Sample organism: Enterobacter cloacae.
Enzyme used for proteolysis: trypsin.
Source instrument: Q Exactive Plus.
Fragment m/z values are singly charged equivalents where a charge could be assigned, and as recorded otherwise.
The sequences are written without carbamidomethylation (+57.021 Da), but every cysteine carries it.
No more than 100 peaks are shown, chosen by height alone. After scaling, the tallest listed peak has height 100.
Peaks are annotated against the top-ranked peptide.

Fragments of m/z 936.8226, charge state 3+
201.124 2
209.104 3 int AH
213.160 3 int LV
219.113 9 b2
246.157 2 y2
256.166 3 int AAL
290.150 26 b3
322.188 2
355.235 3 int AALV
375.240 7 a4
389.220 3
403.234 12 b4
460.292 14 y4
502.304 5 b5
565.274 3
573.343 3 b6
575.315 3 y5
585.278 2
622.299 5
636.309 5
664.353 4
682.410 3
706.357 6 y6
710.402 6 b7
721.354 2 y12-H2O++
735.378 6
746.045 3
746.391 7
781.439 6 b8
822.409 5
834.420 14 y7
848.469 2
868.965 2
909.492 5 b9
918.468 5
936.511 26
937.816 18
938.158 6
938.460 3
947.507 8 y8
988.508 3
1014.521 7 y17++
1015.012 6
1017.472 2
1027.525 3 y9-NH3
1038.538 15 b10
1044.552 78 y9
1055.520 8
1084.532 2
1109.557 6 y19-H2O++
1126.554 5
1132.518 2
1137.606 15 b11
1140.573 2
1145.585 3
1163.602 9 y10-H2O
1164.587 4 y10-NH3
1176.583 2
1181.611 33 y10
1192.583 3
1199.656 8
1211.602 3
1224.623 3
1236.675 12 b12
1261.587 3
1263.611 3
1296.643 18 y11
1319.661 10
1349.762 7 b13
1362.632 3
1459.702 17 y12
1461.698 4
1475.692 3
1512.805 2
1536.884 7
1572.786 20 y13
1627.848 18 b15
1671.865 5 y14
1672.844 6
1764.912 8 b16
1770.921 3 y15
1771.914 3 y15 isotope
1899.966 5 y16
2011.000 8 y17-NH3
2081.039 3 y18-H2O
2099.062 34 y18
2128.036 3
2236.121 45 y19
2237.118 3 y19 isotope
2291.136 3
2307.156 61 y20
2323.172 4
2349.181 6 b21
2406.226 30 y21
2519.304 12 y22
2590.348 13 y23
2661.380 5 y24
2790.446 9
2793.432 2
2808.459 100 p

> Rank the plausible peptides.
FAALVAHAQEVVLYDHPLQMDLTAR (prob. 99%)